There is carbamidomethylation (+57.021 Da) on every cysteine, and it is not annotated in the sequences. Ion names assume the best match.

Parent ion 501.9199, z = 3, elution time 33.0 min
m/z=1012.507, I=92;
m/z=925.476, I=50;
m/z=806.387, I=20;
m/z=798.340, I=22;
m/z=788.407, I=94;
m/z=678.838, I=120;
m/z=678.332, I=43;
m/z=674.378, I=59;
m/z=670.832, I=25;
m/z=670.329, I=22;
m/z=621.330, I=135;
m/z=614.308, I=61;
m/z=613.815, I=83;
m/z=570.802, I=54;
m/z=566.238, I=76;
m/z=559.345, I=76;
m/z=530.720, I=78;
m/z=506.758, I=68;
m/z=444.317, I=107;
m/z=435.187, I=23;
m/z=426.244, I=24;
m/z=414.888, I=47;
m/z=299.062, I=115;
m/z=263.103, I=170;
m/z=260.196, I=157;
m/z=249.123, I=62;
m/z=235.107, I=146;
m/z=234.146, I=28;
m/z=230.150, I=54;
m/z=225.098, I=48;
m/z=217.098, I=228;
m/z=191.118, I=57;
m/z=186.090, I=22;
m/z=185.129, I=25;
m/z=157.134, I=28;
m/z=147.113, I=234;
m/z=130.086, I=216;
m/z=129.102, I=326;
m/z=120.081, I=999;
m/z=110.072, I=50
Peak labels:
y1 +K	147.11
y2 +L	260.20
y4 +AL	444.32
y5 +D	559.35
y6 +D	674.38
y7 +N	788.41
y8 +H	925.48
y9 +S	1012.51
y9²⁺	506.76
y10²⁺ +K	570.80
y11²⁺ +T	621.33
y12²⁺ +D	678.84
b2 +FD	263.10
b9²⁺	530.72
b10²⁺ +A	566.24
y1-H2O	129.10
y1-NH3	130.09
a2	235.11
internal AL-CO	157.13
internal AL	185.13
internal SH	225.10
internal TK	230.15
imm H	110.07
imm F	120.08
Proposed sequence: FDTKSHNDDALLK
Probability: 99%
Alternative assignments: nothing close
Molecular formula: C65H102N18O23
Monoisotopic mass: 1502.7365 Da
Bond coverage: 12 of 12
Protein: Growth hormone variant (GH2, P01242)
Taxon: Homo sapiens
Neutral mass: 1502.738 Da

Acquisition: In terms of species, the sample is from Homo sapiens. The enzyme used for digestion was trypsin. MS/MS fragmentation: HCD.